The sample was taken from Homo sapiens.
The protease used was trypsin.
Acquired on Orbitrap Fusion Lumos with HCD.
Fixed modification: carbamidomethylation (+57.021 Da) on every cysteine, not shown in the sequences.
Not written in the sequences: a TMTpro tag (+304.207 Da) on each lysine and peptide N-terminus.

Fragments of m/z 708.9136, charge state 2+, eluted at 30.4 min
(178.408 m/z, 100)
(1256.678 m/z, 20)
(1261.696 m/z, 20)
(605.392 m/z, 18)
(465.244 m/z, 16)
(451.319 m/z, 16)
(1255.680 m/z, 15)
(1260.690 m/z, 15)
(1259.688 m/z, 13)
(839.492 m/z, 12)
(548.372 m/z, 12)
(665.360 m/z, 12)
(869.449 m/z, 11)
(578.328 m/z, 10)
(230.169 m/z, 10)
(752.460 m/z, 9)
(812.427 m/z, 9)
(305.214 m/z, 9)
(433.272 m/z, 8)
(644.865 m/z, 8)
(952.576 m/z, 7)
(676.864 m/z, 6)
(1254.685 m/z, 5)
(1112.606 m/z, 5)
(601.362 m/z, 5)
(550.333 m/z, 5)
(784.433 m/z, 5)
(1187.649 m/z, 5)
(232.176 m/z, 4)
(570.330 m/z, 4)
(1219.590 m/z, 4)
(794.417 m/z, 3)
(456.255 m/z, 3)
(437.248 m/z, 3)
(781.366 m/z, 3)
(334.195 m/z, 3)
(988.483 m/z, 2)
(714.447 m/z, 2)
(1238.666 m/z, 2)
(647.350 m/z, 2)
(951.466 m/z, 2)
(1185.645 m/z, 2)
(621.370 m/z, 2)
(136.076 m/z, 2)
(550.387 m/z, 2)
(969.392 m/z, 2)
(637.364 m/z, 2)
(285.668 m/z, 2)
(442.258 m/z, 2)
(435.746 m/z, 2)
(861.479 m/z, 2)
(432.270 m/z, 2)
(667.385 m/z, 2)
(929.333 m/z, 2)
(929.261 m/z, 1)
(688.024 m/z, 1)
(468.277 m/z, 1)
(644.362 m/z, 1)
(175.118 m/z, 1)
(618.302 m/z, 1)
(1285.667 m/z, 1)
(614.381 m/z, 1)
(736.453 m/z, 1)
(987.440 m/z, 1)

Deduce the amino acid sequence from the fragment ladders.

The precursor m/z of 708.9136 at charge 2+ translates to a neutral mass of 1415.813 Da.

y ions in order from the C-terminus, measured from water plus a proton (19.018):
y1 451.319: +432.301 = K(+304.21)
y2 548.372: +97.053 = P
y3 605.392: +57.020 = G
y4 752.460: +147.068 = F
y5 839.492: +87.032 = S
y6 952.576: +113.084 = L/I
Between the last y ion and the whole peptide (MH+): 464.24 = C(+57.02) with the terminal +304.21

b series, reading in from the N-terminus, initial value a proton (1.007):
b1 465.244: +464.237 = C(+57.02) with the terminal +304.21
b2 578.328: +113.084 = L/I
b3 665.360: +87.032 = S
b4 812.427: +147.067 = F
b5 869.449: +57.022 = G
Taking water and the last b ion from MH+ leaves 529.36 = a gap (could be K(+304.21) + P, in either order)

The matched peptide is CISFGPK, calculated mass 1415.809 Da. Note that the steps do not separate L from I.

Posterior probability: 99%
Fragment annotation:
305.214: whole tag
437.248: a1
451.319: y1
465.244: b1
468.277: y6-NH3++
548.372: y2
550.333: a2
578.328: b2
605.392: y3
637.364: a3
647.350: b3-H2O
665.360: b3
752.460: y4
784.433: a4
794.417: b4-H2O
812.427: b4
839.492: y5
869.449: b5
952.576: y6